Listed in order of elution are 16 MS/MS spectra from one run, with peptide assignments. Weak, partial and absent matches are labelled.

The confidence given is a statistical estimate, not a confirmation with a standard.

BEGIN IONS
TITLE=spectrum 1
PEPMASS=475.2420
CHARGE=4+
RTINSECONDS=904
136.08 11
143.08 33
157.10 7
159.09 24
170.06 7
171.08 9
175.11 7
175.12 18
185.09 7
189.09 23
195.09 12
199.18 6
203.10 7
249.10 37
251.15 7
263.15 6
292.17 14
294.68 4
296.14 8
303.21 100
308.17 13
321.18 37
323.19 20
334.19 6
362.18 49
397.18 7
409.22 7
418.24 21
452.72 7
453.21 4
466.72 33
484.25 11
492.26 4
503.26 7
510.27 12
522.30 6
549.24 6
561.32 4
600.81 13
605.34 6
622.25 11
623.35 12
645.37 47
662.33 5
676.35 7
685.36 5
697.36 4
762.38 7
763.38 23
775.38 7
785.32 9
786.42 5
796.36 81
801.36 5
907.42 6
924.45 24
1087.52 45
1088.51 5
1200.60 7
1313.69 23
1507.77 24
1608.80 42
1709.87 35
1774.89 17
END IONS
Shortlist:
* STTTGHLIYKC(triox)GGIDKR [90%]
Neutral mass: 1896.939 Da
Peaks accounted for: 136.08: immonium Y | 171.08: b2-H2O | 175.11: int. TT-CO | 175.12: y1 | 185.09: int. TT-H2O | 189.09: b2 | 195.09: int. GH | 203.10: int. TT | 251.15: int. HL | 292.17: int. YK | 294.68: y5^2 | 296.14: int. TGH | 303.21: y2 | 308.17: int. GHL | 323.19: y6^2 | 397.18: int. TTGH | 409.22: int. TGHL | 418.24: y3 | 484.25: y12^3 | 503.26: y13^3 | 600.81: y10^2 | 645.37: y6 | 796.36: y7 | 924.45: y8 | 1087.52: y9 | 1200.60: y10 | 1313.69: y11 | 1507.77: y13 | 1709.87: y15

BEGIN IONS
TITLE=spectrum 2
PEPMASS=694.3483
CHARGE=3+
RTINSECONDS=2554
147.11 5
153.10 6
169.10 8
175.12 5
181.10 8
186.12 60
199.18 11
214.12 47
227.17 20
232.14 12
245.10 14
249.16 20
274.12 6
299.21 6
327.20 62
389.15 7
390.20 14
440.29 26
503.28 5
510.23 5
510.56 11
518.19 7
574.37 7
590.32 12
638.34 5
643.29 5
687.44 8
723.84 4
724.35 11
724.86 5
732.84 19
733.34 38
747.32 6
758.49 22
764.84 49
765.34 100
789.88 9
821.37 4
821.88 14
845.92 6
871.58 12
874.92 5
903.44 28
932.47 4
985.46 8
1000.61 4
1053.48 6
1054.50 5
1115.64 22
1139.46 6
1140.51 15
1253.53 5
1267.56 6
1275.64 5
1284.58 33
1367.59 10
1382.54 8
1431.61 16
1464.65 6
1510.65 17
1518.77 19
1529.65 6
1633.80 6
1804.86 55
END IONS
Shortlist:
* NVLLLPM(ox)GSSTD(-h2o)GAHSINEK [65%]
* NVLLLPM(ox)GSST(-h2o)DGAHSINEK [10%]
Neutral mass: 2080.023 Da
Peaks accounted for (first sequence): 186.12: a2 | 199.18: int. LL-CO | 214.12: b2 | 227.17: int. LL | 245.10: int. PM(ox) | 299.21: a3 | 327.20: b3 | 389.15: int. PM(ox)GS | 390.20: y3 | 440.29: b4 | 503.28: y4 | 590.32: y5 | 732.84: y15-CH4SO^2 | 764.84: y15^2 | 789.88: b16^2 | 821.37: y16^2 | 903.44: b18^2 | 1053.48: y10 | 1140.51: y11 | 1267.56: y13-NH3 | 1284.58: y13 | 1431.61: y14 | 1510.65: y15-H2O

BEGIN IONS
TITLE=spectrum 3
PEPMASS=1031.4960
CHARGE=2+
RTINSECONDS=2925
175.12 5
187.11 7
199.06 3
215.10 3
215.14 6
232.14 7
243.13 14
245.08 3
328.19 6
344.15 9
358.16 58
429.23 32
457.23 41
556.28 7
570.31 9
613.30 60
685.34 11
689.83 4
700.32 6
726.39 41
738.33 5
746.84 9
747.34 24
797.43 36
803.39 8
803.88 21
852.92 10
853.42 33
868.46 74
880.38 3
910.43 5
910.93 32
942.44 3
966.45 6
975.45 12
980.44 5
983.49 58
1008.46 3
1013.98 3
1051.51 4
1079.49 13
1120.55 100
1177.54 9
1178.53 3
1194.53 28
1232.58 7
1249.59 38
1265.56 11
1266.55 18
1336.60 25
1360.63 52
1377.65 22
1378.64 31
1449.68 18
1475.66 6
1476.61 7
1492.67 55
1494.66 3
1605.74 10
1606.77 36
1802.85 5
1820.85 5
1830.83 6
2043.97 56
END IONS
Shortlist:
* IEDVIDQEHDAALGN(-nh3)GGLGR [70%]
Neutral mass: 2060.977 Da
Peaks accounted for: 175.12: y1 | 187.11: int. DV-CO | 215.10: int. DV | 215.14: a2 | 232.14: y2 | 243.13: b2 | 245.08: int. ED | 328.19: int. DVI | 344.15: int. EDV | 358.16: b3 | 429.23: a4 | 457.23: b4 | 556.28: y6 | 570.31: b5 | 613.30: y7 | 685.34: b6 | 726.39: y8 | 738.33: y15-NH3^2 | 746.84: y15^2 | 797.43: y9 | 803.39: y16^2 | 852.92: y17^2 | 868.46: y10 | 910.43: y18^2 | 942.44: b8 | 966.45: y11-NH3 | 983.49: y11 | 1051.51: a9 | 1079.49: b9 | 1120.55: y12 | 1194.53: b10 | 1249.59: y13 | 1265.56: b11 | 1336.60: b12 | 1360.63: y14-NH3 | 1377.65: y14 | 1378.64: y14 13C | 1449.68: b13 | 1475.66: y15-NH3 | 1492.67: y15 | 1802.85: a18 | 1830.83: b18

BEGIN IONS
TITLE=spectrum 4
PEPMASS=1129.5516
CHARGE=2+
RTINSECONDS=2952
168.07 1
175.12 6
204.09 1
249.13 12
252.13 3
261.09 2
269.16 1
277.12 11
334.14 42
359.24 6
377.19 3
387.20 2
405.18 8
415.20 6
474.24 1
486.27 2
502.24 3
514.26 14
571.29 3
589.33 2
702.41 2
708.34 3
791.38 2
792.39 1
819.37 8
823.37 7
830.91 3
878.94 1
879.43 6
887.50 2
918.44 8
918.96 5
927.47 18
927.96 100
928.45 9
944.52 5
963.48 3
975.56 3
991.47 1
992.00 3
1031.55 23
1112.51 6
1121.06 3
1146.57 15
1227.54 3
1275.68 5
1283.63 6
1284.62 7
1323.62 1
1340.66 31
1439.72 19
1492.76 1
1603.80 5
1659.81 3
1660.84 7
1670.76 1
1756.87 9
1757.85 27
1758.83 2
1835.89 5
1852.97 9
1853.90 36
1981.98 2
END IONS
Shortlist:
* M(diox)IGAPPGYVGHDSGGQLTEALR [90%]
Protein's organism: Sordaria macrospora
Neutral mass: 2257.089 Da
Peaks accounted for: 175.12: y1 | 249.13: a2 | 252.13: int. PPG | 277.12: b2 | 334.14: b3 | 359.24: y3 | 377.19: a4 | 405.18: b4 | 415.20: int. PPGY | 474.24: a5 | 502.24: b5 | 514.26: int. PPGYV | 571.29: int. PPGYVG | 589.33: y5 | 702.41: y6 | 791.38: a8 | 819.37: b8 | 878.94: y17^2 | 887.50: y8 | 918.44: b9 | 918.96: y18-NH3^2 | 927.47: y18^2 | 944.52: y9 | 1031.55: y10 | 1112.51: b11 | 1121.06: prec-NH3^2 | 1146.57: y11 | 1227.54: b12 | 1283.63: y12 | 1323.62: y13-NH3 | 1340.66: y13 | 1439.72: y14 | 1659.81: y16 | 1756.87: y17 | 1835.89: y18-H2O | 1853.90: y18 | 1981.98: y20

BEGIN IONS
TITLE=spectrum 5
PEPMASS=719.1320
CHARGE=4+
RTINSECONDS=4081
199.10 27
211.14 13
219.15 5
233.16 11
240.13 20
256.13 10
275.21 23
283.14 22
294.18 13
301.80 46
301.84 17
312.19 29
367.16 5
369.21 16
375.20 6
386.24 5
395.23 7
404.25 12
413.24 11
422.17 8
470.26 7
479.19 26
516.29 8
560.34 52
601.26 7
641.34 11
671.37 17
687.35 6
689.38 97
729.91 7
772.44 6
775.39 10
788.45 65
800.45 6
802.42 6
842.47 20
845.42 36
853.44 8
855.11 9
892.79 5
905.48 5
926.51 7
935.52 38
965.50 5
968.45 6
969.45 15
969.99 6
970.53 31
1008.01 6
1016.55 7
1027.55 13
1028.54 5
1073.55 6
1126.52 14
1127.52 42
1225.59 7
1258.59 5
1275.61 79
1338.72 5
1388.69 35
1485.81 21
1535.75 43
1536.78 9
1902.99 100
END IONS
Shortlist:
* TPITGPFKQPTGLFIN(-nh3)NEFVEGVEKK [35%]
* TPITGPFKQPTGLFINN(-nh3)EFVEGVEKK [35%]
Neutral mass: 2872.499 Da
Peaks accounted for (first sequence): 199.10: b2 | 211.14: int. PI | 256.13: int. TGP | 275.21: y2 | 294.18: b3-H2O | 312.19: b3 | 369.21: int. PITG | 386.24: y3-H2O | 395.23: b4-H2O | 404.25: y3 | 413.24: b4 | 470.26: b5 | 560.34: y5 | 671.37: y6-H2O | 689.38: y6 | 788.45: y7 | 842.47: b8 | 853.44: y15^2 | 905.48: b17^2 | 935.52: y8 | 969.99: b18^2 | 970.53: b9 | 1008.01: y18-NH3^2 | 1258.59: y11-NH3 | 1275.61: y11 | 1338.72: b13 | 1388.69: y12 | 1485.81: b14 | 1535.75: y13

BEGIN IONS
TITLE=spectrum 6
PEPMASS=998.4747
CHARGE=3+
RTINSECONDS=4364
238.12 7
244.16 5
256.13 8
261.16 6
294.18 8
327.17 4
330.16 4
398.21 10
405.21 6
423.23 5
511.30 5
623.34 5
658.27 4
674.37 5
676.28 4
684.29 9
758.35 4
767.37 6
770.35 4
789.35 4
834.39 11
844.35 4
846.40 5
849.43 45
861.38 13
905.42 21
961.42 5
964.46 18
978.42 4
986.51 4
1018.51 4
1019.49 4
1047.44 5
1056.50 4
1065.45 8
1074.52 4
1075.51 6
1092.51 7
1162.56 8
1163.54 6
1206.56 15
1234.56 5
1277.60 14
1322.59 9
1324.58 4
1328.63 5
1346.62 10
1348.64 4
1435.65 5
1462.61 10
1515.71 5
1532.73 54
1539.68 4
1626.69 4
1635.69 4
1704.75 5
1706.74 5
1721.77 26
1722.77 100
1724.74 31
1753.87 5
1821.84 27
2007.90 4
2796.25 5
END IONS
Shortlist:
* VVLDTGSSNLWVPSSQ(deam)C(cam)GSIAC(cam)YLHNK [35%]
* VVLDTGSSN(deam)LWVPSSQC(cam)GSIAC(cam)YLHNK [25%]
* VVLDTGSSNLWVPSSQC(cam)GSIAC(cam)YLHNK with an M+1 precursor [10%]
Neutral mass: 2992.402 Da
Peaks accounted for (first sequence): 261.16: y2 | 330.16: int. LDT | 398.21: y3 | 511.30: y4 | 674.37: y5 | 834.39: y6 | 905.42: y7 | 986.51: b10 | 1018.51: y8 | 1162.56: y10 | 1322.59: y11 | 1704.75: y15-H2O | 1722.77: y15 | 1821.84: y16 | 2007.90: y17

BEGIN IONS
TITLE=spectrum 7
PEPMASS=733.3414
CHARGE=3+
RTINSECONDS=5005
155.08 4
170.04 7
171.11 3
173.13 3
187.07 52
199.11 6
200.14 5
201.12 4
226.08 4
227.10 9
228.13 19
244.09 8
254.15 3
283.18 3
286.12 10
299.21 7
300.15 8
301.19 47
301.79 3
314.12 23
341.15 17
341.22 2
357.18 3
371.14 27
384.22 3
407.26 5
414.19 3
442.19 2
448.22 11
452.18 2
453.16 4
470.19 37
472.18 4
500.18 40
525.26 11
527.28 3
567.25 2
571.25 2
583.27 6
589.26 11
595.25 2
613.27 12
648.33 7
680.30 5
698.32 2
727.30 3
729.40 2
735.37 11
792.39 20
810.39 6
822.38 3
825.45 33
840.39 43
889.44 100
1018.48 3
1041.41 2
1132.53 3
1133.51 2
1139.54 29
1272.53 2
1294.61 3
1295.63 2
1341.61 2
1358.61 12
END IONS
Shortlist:
* C(pyrocam)GLGELNLPENEPGSSIM(ox)PGK [70%]
Neutral mass: 2197.002 Da
Peaks accounted for: 171.11: int. GL | 173.13: int. SI-CO | 187.07: int. GE | 199.11: int. PE-CO | 200.14: int. LN-CO | 201.12: int. SI | 226.08: int. EN-H2O | 227.10: int. PE | 228.13: int. LN | 244.09: int. EN | 283.18: y3-H2O | 286.12: a3 | 300.15: int. LGE | 301.19: y3 | 314.12: b3 | 341.15: int. PEN | 341.22: int. LNL | 357.18: int. ELN | 371.14: b4 | 384.22: y4-CH4SO | 448.22: y4 | 470.19: int. PENE | 472.18: a5 | 500.18: b5 | 589.26: int. PGSSIM(ox) | 595.25: b6-H2O | 613.27: b6 | 648.33: y6 | 727.30: b7 | 735.37: y7 | 792.39: y8 | 822.38: b8-H2O | 825.45: y9-CH4SO | 840.39: b8 | 889.44: y9 | 1018.48: y10 | 1132.53: y11 | 1341.61: y13-NH3 | 1358.61: y13

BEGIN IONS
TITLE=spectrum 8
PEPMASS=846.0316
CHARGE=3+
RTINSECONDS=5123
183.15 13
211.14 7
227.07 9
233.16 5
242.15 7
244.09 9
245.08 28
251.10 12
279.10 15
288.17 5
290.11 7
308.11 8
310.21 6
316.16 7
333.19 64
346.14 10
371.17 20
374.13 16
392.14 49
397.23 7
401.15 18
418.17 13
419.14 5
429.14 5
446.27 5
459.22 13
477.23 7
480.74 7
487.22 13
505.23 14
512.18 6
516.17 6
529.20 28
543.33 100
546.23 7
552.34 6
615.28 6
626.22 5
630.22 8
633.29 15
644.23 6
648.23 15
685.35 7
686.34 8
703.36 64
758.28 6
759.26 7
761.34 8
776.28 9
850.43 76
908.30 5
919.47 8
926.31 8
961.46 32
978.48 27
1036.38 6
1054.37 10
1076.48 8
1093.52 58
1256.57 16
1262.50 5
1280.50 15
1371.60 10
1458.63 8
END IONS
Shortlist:
* EDFLQQN(-nh3)GYSDYDQFC(cam)PIWK [70%]
Neutral mass: 2535.073 Da
Peaks accounted for: 183.15: int. PI-CO | 211.14: int. PI | 227.07: b2-H2O | 242.15: int. LQ | 244.09: int. DQ | 245.08: b2 | 251.10: int. YS | 279.10: int. DY | 308.11: int. FC(cam) | 316.16: y2-NH3 | 333.19: y2 | 371.17: int. C(cam)PI | 374.13: b3-H2O | 392.14: b3 | 397.23: int. PIW | 446.27: y3 | 477.23: a4 | 487.22: b4-H2O | 505.23: b4 | 543.33: y4 | 615.28: b5-H2O | 633.29: b5 | 686.34: y5-NH3 | 703.36: y5 | 761.34: b6 | 850.43: y6 | 961.46: y7-NH3 | 978.48: y7 | 1076.48: y8-NH3 | 1093.52: y8 | 1256.57: y9 | 1262.50: b11-H2O | 1280.50: b11 | 1371.60: y10 | 1458.63: y11

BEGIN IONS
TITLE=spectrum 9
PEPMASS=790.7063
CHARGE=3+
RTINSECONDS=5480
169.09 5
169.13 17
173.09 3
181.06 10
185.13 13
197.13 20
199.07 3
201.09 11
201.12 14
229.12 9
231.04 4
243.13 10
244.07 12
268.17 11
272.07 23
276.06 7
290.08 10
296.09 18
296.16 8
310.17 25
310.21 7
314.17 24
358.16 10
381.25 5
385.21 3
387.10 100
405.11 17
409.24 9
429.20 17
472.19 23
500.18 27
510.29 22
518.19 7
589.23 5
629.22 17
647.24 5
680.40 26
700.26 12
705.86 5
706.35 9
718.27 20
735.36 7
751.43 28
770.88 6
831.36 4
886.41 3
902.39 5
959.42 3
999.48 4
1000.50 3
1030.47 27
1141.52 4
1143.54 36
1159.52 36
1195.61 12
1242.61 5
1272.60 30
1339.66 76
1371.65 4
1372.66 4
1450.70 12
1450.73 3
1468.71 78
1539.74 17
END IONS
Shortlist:
* EC(cam)DLEAIAPVLC(gsh)AGITVYK [90%]
Protein's organism: Sordaria macrospora
Neutral mass: 2369.097 Da
Peaks accounted for: 169.13: int. PV-CO | 173.09: int. EA-CO | 185.13: int. AI | 197.13: int. PV | 201.09: int. EA | 201.12: int. TV | 229.12: int. DL | 243.13: int. LE | 268.17: int. APV | 272.07: b2-H2O | 276.06: int. C(cam)D | 290.08: b2 | 296.16: int. LEA-H2O | 310.17: y2 | 310.21: int. PVL | 314.17: int. LEA | 358.16: int. DLE | 381.25: int. IAPV | 385.21: int. EAIA | 387.10: b3-H2O | 405.11: b3 | 409.24: y3 | 429.20: int. DLEA | 500.18: b4-H2O | 510.29: y4 | 518.19: b4 | 629.22: b5-H2O | 647.24: b5 | 680.40: y6 | 700.26: b6-H2O | 718.27: b6 | 751.43: y7 | 831.36: b7 | 902.39: b8 | 1141.52: y8-H2O | 1159.52: y8 | 1272.60: y9 | 1371.65: y10 | 1450.70: y11-H2O | 1468.71: y11 | 1539.74: y12

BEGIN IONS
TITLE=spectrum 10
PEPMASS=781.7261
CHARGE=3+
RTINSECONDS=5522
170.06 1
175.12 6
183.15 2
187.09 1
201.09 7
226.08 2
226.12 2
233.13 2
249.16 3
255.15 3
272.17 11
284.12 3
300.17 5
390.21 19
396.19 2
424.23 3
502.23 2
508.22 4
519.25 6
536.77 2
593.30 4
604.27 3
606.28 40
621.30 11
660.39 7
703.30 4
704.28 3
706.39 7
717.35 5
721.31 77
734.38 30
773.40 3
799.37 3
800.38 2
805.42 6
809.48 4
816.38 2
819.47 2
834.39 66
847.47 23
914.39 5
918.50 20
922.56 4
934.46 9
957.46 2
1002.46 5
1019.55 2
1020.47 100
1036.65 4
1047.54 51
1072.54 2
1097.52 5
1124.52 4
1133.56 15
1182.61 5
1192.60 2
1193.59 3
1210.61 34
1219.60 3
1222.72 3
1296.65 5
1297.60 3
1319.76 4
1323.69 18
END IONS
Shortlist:
* LPQN(-nh3)GQLIAEYIWIDSEGGTR [55%]
* LPQ(-nh3)NGQLIAEYIWIDSEGGTR [10%]
* LPQNGQ(-nh3)LIAEYIWIDSEGGTR [10%]
Neutral mass: 2342.156 Da
Peaks accounted for (first sequence): 175.12: y1 | 183.15: a2 | 201.09: int. AE | 226.08: int. QN(-nh3) | 226.12: int. PQ | 272.17: int. IW-CO | 300.17: int. IW | 390.21: y4 | 396.19: int. N(-nh3)GQL | 502.23: y5-NH3 | 508.22: int. PQN(-nh3)GQ | 519.25: y5 | 593.30: a6 | 604.27: b6-NH3 | 606.28: y6 | 621.30: b6 | 703.30: y7-H2O | 704.28: y7-NH3 | 706.39: a7 | 717.35: b7-NH3 | 721.31: y7 | 734.38: b7 | 816.38: y8-H2O | 819.47: a8 | 834.39: y8 | 847.47: b8 | 918.50: b9 | 1002.46: y9-H2O | 1019.55: a10 | 1020.47: y9 | 1047.54: b10 | 1133.56: y10 | 1182.61: a11 | 1192.60: b11-H2O | 1193.59: b11-NH3 | 1210.61: b11 | 1323.69: b12

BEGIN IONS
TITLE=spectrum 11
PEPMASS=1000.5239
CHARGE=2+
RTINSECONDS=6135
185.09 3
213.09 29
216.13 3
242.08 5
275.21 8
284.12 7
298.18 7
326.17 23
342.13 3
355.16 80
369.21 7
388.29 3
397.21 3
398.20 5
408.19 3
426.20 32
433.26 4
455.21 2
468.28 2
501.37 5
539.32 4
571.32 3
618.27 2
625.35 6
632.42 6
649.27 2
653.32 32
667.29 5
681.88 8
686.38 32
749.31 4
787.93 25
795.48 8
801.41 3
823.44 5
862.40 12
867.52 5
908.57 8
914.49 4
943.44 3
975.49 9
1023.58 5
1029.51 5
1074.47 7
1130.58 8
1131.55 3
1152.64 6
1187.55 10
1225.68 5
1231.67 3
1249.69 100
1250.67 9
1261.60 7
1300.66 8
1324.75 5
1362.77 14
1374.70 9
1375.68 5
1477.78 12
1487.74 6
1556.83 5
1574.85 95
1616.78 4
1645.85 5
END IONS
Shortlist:
* SN(-nh3)GLAPDLPEDLYMLIKK [70%]
Neutral mass: 1999.033 Da
Peaks accounted for: 185.09: int. PD-CO | 213.09: int. PD | 242.08: b3 | 275.21: y2 | 284.12: int. APD | 326.17: int. PDL | 342.13: int. PED | 355.16: b4 | 388.29: y3 | 397.21: int. LAPD | 398.20: a5 | 408.19: b5-H2O | 426.20: b5 | 455.21: int. DLPE | 501.37: y4 | 618.27: int. PEDLY | 625.35: y10^2 | 632.42: y5 | 667.29: int. PDLPED | 681.88: y11^2 | 749.31: int. PEDLYM | 787.93: y13^2 | 795.48: y6 | 823.44: y14^2 | 908.57: y7 | 1074.47: b11-H2O | 1152.64: y9 | 1187.55: b12-H2O | 1231.67: y10-H2O | 1249.69: y10 | 1362.77: y11 | 1477.78: y12 | 1556.83: y13-H2O | 1574.85: y13

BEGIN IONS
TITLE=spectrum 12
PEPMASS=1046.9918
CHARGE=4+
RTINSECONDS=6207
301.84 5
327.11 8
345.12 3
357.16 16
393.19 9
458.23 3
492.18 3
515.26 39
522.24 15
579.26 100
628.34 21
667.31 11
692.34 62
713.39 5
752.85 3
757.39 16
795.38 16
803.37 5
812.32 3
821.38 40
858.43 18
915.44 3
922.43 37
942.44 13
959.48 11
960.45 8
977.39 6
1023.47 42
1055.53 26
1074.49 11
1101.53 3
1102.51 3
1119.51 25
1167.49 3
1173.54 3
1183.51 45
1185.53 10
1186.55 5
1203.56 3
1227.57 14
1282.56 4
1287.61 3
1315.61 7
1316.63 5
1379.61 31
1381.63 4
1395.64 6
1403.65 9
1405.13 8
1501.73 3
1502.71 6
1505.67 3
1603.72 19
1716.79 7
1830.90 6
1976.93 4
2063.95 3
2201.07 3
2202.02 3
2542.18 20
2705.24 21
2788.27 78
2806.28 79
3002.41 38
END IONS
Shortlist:
* GPIDFHQFIGDSW(kyn)VILFSHPEDYTPVC(cam)TTELGEM(ox)AR [85%]
Protein's organism: Sordaria macrospora
Neutral mass: 4183.938 Da
Peaks accounted for: 357.16: int. PVC(cam) | 393.19: y3 | 458.23: y4-CH4SO | 492.18: int. C(cam)TTE | 515.26: y5-CH4SO | 522.24: y4 | 579.26: y5 | 628.34: y6-CH4SO | 667.31: b6 | 692.34: y6 | 752.85: b13^2 | 795.38: b7 | 803.37: y7-H2O | 821.38: y7 | 858.43: y8-CH4SO | 915.44: b16^2 | 922.43: y8 | 942.44: b8 | 1023.47: y9 | 1055.53: b9 | 1119.51: y10-CH4SO | 1173.54: y30^3 | 1183.51: y10 | 1227.57: b11 | 1282.56: y11 | 1379.61: y12 | 1395.64: prec^3 | 1403.65: b24^2 | 1501.73: b26^2 | 1603.72: b14 | 2201.07: b19 | 2542.18: b22 | 2705.24: b23 | 2788.27: b24-H2O | 2806.28: b24 | 3002.41: b26

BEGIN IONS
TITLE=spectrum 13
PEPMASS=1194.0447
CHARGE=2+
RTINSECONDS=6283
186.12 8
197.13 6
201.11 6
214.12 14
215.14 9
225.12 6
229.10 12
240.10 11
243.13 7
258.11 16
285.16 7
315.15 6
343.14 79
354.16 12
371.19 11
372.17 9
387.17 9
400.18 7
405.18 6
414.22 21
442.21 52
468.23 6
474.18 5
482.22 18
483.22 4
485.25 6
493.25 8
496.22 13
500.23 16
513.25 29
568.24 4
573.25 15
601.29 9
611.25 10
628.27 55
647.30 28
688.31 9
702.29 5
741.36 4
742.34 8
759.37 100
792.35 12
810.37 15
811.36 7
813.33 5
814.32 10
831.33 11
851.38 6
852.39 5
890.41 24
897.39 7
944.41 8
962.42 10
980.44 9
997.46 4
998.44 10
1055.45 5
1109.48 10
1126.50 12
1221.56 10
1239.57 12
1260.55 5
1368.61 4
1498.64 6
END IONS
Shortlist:
* EIEQFYSTQIEEMPMNVADL [99%]
Protein's organism: Sordaria macrospora
Neutral mass: 2386.075 Da
Peaks accounted for: 215.14: a2 | 225.12: b2-H2O | 243.13: b2 | 285.16: int. NVA | 343.14: int. PMN | 354.16: b3-H2O | 371.19: int. IEQ | 372.17: b3 | 387.17: int. EQF-H2O | 400.18: int. NVAD | 405.18: int. EQF | 442.21: int. PMNV | 474.18: int. MPMN | 482.22: b4-H2O | 500.23: b4 | 513.25: int. PMNVA | 568.24: int. EQFY | 628.27: int. PMNVAD | 647.30: b5 | 741.36: y7-H2O | 742.34: y7-NH3 | 759.37: y7 | 792.35: b6-H2O | 810.37: b6 | 890.41: y8 | 897.39: b7 | 980.44: b8-H2O | 998.44: b8 | 1109.48: b9-NH3 | 1126.50: b9 | 1221.56: b10-H2O | 1239.57: b10 | 1368.61: b11

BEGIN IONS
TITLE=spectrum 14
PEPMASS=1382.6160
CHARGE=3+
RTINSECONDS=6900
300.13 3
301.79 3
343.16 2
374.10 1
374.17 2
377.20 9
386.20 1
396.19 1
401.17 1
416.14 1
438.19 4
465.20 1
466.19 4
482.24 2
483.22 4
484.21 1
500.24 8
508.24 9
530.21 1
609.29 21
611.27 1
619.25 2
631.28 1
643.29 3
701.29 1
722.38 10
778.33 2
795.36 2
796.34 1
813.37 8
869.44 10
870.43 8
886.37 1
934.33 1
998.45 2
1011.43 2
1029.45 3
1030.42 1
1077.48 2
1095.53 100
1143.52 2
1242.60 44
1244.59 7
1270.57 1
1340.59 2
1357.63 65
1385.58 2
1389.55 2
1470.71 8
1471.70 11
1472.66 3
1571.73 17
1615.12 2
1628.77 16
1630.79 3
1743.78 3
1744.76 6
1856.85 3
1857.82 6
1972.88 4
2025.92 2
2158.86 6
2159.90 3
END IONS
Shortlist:
* SLGQNPSESELQDM(ox)INEVDADNN(deam)GTIDFPEFLTMMAR [85%]
* SLGQNPSESELQDM(ox)INEVDADN(deam)NGTIDFPEFLTMMAR [10%]
Protein's organism: Sordaria macrospora
Neutral mass: 4144.826 Da
Peaks accounted for (first sequence): 300.13: int. GQN | 343.16: int. NEV | 374.17: int. FPE | 377.20: y3 | 386.20: b4 | 401.17: int. PSES | 416.14: int. DADN | 482.24: b5-H2O | 483.22: b5-NH3 | 500.24: b5 | 508.24: y4 | 530.21: int. PSESE | 609.29: y5 | 643.29: int. PSESEL | 722.38: y6 | 795.36: b8-H2O | 796.34: b8-NH3 | 813.37: b8 | 869.44: y7 | 1011.43: b10-H2O | 1029.45: b10 | 1095.53: y9 | 1242.60: y10 | 1270.57: b12 | 1340.59: y11-NH3 | 1357.63: y11 | 1470.71: y12 | 1471.70: y12 13C | 1571.73: y13 | 1628.77: y14 | 1743.78: y15 | 1857.82: y16 | 1972.88: y17 | 2025.92: y18-H2O

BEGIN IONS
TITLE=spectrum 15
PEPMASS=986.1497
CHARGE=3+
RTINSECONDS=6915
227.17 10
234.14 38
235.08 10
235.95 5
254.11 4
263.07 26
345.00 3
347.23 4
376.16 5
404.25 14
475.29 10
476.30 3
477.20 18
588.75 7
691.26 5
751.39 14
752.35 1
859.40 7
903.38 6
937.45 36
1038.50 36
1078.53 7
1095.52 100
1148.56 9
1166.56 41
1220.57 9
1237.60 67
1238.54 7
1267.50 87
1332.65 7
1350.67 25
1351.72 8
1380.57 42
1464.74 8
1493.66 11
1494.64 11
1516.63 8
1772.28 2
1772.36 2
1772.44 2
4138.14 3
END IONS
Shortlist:
* N(deam)M(ox)ITGTSQADC(cam)AILIIAAGTGEFEAGISK [99%]
Protein's organism: Sordaria macrospora
Neutral mass: 2955.427 Da
Peaks accounted for: 234.14: y2 | 235.08: a2 | 263.07: b2 | 347.23: y3 | 376.16: b3 | 404.25: y4 | 475.29: y5 | 477.20: b4 | 751.39: y7 | 903.38: b9-H2O | 937.45: y9 | 1038.50: y10 | 1095.52: y11 | 1148.56: y12-H2O | 1166.56: y12 | 1220.57: y13-NH3 | 1237.60: y13 | 1267.50: b12 | 1332.65: y14-H2O | 1350.67: y14 | 1380.57: b13 | 1493.66: b14

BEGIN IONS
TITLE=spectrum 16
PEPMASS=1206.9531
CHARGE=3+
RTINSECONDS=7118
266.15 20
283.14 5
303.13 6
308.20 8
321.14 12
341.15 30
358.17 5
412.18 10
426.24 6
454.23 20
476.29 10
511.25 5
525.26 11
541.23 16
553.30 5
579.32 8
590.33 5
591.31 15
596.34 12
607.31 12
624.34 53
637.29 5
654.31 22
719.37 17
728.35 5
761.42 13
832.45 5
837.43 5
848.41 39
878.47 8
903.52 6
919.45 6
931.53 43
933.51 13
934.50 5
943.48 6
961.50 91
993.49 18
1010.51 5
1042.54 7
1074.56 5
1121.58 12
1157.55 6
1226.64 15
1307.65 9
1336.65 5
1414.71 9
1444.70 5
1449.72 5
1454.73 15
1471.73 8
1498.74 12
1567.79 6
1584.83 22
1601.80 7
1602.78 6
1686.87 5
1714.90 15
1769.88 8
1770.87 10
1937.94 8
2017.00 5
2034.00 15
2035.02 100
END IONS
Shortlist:
* VAPDQLPPLPANEELPPAPIDSSIDKWFFISGAS [90%]
Protein's organism: Sordaria macrospora
Neutral mass: 3617.837 Da
Peaks accounted for: 266.15: int. PPA | 283.14: int. PAN | 303.13: y4-H2O | 308.20: int. LPP | 321.14: y4 | 341.15: int. PDQ | 412.18: int. APDQ | 454.23: int. PDQL | 511.25: b5 | 541.23: int. PANEE | 590.33: int. PPLPAN | 591.31: int. PPAPID | 596.34: a6 | 607.31: b6-NH3 | 624.34: b6 | 654.31: int. PANEEL | 903.52: a9 | 931.53: b9 | 1042.54: y9 | 1074.56: y20^2 | 1157.55: y10 | 1444.70: y13 | 1449.72: y27^2 | 1454.73: b14-NH3 | 1471.73: b14 | 1567.79: b15-NH3 | 1584.83: b15 | 1769.88: y16 | 1770.87: y16 13C | 1937.94: y18 | 2017.00: y19-H2O | 2035.02: y19

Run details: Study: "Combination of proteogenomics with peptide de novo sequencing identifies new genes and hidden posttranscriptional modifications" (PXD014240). Origin (species): Sordaria macrospora. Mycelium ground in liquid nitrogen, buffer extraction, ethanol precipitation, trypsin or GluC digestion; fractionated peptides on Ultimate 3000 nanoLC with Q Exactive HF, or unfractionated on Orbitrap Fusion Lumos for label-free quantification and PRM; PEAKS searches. Sample conditions: strain: R19027 (wild type); genotype: wild type; genome: PRJNA391581; material: mycelium; time: 7 days; medium: BMM liquid medium; method: trypsin digestion, pH 8. The protease here was trypsin.